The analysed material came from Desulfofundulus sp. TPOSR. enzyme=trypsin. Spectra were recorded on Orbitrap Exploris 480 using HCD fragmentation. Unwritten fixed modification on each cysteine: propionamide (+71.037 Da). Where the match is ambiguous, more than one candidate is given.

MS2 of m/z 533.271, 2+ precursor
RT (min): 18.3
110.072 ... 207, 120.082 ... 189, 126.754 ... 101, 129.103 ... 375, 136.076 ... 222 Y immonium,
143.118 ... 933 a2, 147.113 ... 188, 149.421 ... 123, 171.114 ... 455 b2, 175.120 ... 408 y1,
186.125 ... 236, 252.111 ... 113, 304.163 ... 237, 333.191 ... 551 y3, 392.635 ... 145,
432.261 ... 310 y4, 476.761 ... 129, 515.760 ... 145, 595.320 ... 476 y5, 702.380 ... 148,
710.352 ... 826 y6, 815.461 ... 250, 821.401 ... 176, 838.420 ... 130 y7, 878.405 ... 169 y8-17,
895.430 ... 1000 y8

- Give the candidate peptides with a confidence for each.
  GLGQDYVGTR
Chance of being right: 99%

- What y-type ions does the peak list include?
  y1, y3, y4, y5, y6, y7 and y8.

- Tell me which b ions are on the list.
  b2.

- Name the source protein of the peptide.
  DUF2148 domain-containing protein (GFC01_03005, A0A6N7IMN8, Desulfofundulus thermobenzoicus), residues 24 to 33.